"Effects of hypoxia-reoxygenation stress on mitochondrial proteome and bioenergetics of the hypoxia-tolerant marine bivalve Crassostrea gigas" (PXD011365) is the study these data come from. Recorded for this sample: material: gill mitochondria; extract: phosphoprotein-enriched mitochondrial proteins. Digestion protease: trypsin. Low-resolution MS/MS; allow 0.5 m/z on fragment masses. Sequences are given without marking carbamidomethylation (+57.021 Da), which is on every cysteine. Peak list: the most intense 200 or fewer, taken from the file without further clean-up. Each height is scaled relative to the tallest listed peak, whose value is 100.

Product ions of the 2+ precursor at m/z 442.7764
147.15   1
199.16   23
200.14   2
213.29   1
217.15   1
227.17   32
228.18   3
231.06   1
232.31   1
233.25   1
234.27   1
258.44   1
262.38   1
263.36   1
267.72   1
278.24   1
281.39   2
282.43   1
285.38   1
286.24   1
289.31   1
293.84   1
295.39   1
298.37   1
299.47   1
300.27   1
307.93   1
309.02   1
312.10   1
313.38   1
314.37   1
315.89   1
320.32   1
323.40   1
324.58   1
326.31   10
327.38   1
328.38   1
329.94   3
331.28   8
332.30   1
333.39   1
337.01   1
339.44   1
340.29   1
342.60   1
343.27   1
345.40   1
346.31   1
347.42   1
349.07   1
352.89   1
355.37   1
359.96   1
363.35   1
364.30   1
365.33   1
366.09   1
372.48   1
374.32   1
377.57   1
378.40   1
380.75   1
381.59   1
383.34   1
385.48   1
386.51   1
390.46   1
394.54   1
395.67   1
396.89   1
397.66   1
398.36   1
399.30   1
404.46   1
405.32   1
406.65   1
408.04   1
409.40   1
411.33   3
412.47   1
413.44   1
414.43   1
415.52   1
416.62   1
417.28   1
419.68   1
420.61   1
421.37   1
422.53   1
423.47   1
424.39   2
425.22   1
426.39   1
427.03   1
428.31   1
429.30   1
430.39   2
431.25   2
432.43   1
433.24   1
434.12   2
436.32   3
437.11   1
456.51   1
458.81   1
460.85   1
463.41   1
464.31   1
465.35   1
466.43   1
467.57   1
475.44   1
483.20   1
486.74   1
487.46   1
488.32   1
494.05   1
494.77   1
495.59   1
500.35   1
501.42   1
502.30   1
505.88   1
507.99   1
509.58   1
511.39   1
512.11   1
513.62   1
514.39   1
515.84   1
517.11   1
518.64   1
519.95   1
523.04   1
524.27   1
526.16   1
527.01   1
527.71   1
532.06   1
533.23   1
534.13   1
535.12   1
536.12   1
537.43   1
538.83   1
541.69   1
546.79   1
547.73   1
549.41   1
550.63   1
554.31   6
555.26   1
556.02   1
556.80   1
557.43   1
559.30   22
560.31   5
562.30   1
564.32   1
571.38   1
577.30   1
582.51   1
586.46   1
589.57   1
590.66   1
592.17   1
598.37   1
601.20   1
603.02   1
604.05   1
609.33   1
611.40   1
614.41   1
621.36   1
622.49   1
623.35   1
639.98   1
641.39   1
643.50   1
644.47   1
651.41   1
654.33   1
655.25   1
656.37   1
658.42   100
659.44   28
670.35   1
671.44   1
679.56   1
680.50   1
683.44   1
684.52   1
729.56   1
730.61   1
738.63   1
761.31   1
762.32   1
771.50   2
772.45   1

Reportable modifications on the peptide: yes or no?
The answer is no.

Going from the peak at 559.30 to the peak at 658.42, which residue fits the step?
The peaks are 99.12 apart, matching valine (V) with residue mass 99.07.

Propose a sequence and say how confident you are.
LLVLDPSK [0.99]

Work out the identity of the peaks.
199.16 (a2), 227.17 (b2), 326.31 (b3), 329.94 (y6++), 331.28 (y3), 411.33 (a4), 554.31 (b5), 555.26 (b5 iso1), 559.30 (y5), 560.31 (y5 iso1), 658.42 (y6), 659.44 (y6 iso1), 771.50 (y7), 772.45 (y7 iso1)

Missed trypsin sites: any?
None.

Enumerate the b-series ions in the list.
b2, b3 and b5.

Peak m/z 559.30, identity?
You are looking at y5 at m/z 559.30, which corresponds to the last 5 residues (LDPSK), charge 1+.

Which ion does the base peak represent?
It is y6 at m/z 658.42: the last 6 residues (VLDPSK), charge 1+.